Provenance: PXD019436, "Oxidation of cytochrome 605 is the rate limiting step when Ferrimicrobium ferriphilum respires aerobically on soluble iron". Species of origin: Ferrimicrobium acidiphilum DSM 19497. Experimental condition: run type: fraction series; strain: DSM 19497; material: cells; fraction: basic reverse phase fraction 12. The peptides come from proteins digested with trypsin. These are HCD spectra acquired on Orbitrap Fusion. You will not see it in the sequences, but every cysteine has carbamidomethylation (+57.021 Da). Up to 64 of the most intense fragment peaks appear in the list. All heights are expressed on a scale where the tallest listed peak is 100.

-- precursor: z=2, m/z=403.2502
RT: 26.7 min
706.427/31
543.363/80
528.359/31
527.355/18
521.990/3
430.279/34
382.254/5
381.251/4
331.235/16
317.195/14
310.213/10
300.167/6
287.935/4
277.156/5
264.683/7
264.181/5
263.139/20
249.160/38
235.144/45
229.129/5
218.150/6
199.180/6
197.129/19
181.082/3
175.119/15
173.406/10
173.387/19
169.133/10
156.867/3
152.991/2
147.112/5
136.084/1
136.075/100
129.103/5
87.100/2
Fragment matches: y1 +R 175.119, y3 +AA 317.195, y4 +L 430.279, y5 +L 543.363, y6 +Y 706.427, b2 +VY 263.139, y2-NH3 229.129, y3-NH3 300.167, a2 235.144, internal YL-CO 249.160, internal YL 277.156, imm Y 136.075
Candidates, best first:
1. VYLLAAR: near certain
Theoretical neutral mass: 804.4858 Da | Precursor error: +0.1 ppm | Bond coverage: 5 of 6 | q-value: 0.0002 | From protein: Probable succinyl-diaminopimelate desuccinylase (dapE2, A0A0D8FVX4) | Neutral mass: 804.486 Da | Residues whose order the peaks leave open: none